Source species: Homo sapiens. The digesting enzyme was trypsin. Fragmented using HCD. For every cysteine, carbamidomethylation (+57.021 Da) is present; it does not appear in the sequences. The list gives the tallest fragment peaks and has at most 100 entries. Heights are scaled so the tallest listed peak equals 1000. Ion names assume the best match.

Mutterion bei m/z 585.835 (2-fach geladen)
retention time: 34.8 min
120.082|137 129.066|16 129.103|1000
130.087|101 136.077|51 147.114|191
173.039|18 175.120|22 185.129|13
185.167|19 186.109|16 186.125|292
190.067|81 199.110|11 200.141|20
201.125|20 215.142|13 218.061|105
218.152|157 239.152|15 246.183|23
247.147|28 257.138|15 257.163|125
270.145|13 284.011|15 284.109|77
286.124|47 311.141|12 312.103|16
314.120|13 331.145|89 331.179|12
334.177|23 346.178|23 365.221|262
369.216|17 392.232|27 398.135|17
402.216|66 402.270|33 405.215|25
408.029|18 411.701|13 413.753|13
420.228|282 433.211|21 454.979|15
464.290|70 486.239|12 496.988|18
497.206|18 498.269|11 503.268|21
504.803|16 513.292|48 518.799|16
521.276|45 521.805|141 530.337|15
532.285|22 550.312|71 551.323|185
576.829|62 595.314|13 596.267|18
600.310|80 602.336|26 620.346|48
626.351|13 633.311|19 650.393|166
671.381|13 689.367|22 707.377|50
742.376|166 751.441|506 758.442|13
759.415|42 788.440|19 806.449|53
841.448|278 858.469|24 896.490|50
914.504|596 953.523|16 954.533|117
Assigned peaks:
120.082,immonium F
129.066,b2
129.103,y1-H2O
130.087,y1-NH3
136.077,immonium Y
147.114,y1
186.125,internal GK
200.141,y2-H2O
201.125,y2-NH3
218.152,y2
239.152,b3-H2O
247.147,internal VF
257.163,b3
334.177,internal SVF
365.221,y3
392.232,a4
402.216,b4-H2O
405.215,internal SVFA
420.228,b4
464.290,y4
503.268,b5-H2O
513.292,y9-NH3++
521.276,b5
521.805,y9++
550.312,y10++
551.323,y5
576.829,p-H2O++
602.336,b6-H2O
620.346,b6
650.393,y6
689.367,b7-H2O
707.377,b7
751.441,y7
788.440,b8-H2O
806.449,b8
896.490,y8-H2O
914.504,y8
953.523,b9
Candidate: AGKYTVSVFAK (confidence 99%)
Formula: C55H87N13O15 | Calculated mass: 1169.6445 Da | Source protein: Tyrosine-protein kinase BTK (BTK, Q06187) | Location: 312-322 | Organism: Homo sapiens | Observed mass: 1169.655 Da | Order not shown by the fragments: none